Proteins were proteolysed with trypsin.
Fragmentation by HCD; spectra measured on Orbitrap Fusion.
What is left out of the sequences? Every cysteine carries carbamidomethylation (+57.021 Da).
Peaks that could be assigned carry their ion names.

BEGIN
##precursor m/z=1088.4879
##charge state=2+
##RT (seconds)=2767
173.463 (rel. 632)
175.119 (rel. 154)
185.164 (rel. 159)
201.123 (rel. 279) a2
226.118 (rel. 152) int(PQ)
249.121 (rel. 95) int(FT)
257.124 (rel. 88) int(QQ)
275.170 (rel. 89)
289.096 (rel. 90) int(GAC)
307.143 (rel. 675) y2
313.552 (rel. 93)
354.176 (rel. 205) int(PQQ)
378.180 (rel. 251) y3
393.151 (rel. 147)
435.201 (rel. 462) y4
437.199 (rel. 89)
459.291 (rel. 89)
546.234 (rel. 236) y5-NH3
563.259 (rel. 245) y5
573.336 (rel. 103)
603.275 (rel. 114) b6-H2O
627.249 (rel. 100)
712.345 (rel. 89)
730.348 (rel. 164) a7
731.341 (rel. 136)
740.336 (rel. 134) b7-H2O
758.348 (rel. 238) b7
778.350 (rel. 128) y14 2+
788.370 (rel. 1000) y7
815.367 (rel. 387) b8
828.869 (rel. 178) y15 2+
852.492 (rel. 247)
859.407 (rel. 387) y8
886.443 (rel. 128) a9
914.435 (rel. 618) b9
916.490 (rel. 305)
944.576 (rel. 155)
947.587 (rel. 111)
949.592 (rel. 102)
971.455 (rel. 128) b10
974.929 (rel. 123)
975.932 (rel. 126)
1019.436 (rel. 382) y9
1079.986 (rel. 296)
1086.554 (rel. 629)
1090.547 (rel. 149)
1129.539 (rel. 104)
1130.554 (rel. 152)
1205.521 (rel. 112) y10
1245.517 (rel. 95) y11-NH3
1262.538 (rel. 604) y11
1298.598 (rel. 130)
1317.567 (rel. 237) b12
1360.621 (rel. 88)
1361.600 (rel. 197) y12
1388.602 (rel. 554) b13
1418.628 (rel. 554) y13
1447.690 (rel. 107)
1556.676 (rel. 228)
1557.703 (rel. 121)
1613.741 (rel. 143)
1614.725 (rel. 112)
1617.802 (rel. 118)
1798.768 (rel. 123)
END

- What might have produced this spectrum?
  DISGFTHGVGWCAPQQGACK, 99%

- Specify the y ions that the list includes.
  y2, y3, y4, y5, y7, y8, y9, y10, y11, y12, y13, y14 and y15.

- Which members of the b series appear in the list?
  b7, b8, b9, b10, b12 and b13.